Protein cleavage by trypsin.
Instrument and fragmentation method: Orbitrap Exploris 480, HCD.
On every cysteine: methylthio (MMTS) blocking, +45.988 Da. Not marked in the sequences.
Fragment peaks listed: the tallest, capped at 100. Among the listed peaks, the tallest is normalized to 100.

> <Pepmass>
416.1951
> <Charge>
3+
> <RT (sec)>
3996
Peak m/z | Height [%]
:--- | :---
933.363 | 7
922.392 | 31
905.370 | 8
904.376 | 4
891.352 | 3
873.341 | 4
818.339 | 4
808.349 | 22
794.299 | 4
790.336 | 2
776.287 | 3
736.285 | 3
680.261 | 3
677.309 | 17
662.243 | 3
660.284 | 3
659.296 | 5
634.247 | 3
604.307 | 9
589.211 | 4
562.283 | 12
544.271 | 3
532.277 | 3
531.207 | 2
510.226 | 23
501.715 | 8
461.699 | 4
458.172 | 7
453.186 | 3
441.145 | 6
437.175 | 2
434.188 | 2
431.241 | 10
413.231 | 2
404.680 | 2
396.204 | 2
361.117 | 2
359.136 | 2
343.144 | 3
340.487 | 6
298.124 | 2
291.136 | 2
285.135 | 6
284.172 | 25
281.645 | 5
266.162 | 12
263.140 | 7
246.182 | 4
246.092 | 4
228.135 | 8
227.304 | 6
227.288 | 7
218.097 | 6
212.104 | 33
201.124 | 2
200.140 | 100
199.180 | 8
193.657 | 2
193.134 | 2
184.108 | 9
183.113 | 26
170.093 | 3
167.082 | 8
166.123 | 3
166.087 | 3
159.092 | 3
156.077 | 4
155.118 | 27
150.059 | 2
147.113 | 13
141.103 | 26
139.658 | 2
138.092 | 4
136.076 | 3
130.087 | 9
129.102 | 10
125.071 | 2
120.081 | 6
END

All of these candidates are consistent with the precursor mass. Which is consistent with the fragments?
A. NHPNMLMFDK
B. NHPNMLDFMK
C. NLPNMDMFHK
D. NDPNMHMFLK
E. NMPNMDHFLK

It is C, NLPNMDMFHK. For the b and y ions, the match counts are 1 for A, 1 for B, 12 for C, 1 for D and 3 for E.

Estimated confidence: 99%
Annotated peaks: 120.08 (immonium F), 129.10 (y1-H2O), 130.09 (y1-NH3), 147.11 (y1), 184.11 (PN-CO internal), 200.14 (a2), 212.10 (PN internal), 218.10 (NM-CO internal), 228.14 (b2), 246.09 (NM internal), 266.16 (y2-H2O), 281.65 (y4++), 284.17 (y2), 285.14 (FH internal), 340.49 (y8+++), 343.14 (PNM internal), 361.12 (NMD internal), 404.68 (y6++), 413.23 (y3-H2O), 431.24 (y3), 453.19 (y7-NH3++), 458.17 (PNMD internal), 461.70 (y7++), 501.72 (y8-NH3++), 510.23 (y8++), 531.21 (DMFH internal), 544.27 (y4-H2O), 562.28 (y4), 589.21 (PNMDM internal), 659.30 (y5-H2O), 660.28 (y5-NH3), 677.31 (y5), 736.29 (PNMDMF internal), 790.34 (y6-H2O), 808.35 (y6), 904.38 (y7-H2O), 905.37 (y7-NH3), 922.39 (y7)